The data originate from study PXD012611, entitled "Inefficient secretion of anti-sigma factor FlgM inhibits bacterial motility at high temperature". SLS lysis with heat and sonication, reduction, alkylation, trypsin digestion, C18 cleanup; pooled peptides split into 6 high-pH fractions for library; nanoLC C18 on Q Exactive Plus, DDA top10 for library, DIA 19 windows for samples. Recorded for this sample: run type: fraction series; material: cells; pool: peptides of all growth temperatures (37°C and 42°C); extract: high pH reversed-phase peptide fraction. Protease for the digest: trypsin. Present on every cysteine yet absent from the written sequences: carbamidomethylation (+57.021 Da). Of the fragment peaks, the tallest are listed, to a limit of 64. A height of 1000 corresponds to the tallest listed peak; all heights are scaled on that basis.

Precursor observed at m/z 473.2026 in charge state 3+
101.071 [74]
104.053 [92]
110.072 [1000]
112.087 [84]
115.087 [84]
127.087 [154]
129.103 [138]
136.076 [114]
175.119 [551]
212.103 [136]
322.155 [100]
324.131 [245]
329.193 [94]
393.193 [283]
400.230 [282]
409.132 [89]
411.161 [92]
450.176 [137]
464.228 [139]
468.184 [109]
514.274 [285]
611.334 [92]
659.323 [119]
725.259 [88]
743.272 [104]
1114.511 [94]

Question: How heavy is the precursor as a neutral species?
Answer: 1416.586 Da, the result of (m/z minus 1.00728) times 3.

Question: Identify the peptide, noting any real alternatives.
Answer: DAHSGMSGPNAAM[+15.9949]R [0.99]

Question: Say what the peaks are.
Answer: y1 = 175.119; y2 = 322.155; y3 = 393.193; y4 = 464.228; b3 = 324.131; b4 = 411.161; b5 = 468.184; b8 = 743.272; y3-CH4SO = 329.193; y4-CH4SO = 400.230; y5-CH4SO = 514.274; b5-H2O = 450.176; b8-H2O = 725.259; int(PN) = 212.103; imm M = 104.053; imm H = 110.072; imm R-NH3 = 112.087

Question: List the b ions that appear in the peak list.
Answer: b3, b4, b5 and b8.

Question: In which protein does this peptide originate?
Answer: L-lactate dehydrogenase (lldD, Q8XDF7), residues 167 to 180.

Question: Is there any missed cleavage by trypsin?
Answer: No missed cleavages.

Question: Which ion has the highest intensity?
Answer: m/z 110.072 is assigned as imm H, that is, the immonium ion of histidine.